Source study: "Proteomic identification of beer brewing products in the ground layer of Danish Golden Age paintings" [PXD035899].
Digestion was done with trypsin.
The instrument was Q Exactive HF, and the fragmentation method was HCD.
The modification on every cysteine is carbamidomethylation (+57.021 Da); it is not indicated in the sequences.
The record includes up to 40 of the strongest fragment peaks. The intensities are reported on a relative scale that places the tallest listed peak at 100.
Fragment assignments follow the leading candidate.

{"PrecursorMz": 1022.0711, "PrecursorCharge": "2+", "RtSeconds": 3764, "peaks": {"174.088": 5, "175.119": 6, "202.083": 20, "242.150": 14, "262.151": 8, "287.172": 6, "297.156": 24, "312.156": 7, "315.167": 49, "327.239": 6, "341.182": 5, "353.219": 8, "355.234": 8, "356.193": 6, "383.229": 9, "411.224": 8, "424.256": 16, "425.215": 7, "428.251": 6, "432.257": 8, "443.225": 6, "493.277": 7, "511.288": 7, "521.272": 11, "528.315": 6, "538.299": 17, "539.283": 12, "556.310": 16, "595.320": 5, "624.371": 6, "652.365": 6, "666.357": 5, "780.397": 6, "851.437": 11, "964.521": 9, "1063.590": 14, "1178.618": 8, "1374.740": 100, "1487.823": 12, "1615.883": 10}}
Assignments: 1374.740 is y13, 315.167 is b3, 297.156 is b3-H2O, 202.083 is b2, 538.299 is b6-H2O, 556.310 is b6, 242.150 is int(LGA), 1063.590 is y10, 539.283 is b6-NH3, 1487.823 is y14, 851.437 is y8, 1615.883 is y16, 964.521 is y9, 355.234 is int(ILGA), 1178.618 is y11, 262.151 is y2, 411.224 is b4-NH3, 432.257 is y4, 312.156 is int(PVD), 528.315 is a6, 428.251 is b4, 287.172 is a3, 652.365 is b7-NH3, 175.119 is y1, 780.397 is y7, 174.088 is a2, 595.320 is y5, 666.357 is y6
Top candidate: NSILGALPVDVIANAYGISR
How sure: 99%
Monoisotopic mass: 2042.1160 Da; Measured neutral mass: 2042.128 Da; Residues the ladder does not order: N1-S2, G5-A6, P8-V9, G17-I18